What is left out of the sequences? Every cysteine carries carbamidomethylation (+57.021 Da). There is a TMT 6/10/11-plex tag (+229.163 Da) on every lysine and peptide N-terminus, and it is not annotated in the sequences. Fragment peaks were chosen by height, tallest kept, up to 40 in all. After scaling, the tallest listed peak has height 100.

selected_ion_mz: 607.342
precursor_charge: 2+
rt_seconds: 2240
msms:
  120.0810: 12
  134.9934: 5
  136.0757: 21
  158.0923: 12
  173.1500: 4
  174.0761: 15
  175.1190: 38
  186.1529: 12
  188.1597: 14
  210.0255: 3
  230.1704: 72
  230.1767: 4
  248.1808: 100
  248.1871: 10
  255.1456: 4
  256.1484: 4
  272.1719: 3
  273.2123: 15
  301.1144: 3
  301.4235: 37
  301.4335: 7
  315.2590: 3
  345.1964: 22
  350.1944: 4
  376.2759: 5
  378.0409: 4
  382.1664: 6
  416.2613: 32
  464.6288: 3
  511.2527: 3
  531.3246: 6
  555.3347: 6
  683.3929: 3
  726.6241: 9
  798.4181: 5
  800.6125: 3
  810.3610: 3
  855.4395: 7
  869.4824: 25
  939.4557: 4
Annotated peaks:
* 175.1190 = y1+
* 416.2613 = y4+
* 869.4824 = y8+
* 345.1964 = b1+
* 555.3347 = b3+
* 683.3929 = b4+
* 798.4181 = b5+
* 855.4395 = b6+
* 158.0923 = y1-NH3+
* 301.1144 = int(QDG)
* 511.2527 = int(PIQDG)
* 230.1704 = tag ion
Ranked matches:
  DPIQDGLAR	confident, 98%
Monoisotopic mass: 1212.6665 Da
Bonds covered: 6 of 8
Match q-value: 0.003
Source protein: Solute carrier family 25, member 53 (Slc25a53, A2AF28)
Species: Mus musculus

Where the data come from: This sample is of Mus musculus origin. The sample: run type: fraction series; material: hippocampus; time: 12 months of age; extract: RIPA-insoluble fraction (8 M urea, 2% SDS); tmt mix: wild type and N40K transgenic; fraction: 25. Proteolysis: trypsin. The fragmentation method was HCD, and the measurements were made on Q Exactive HF.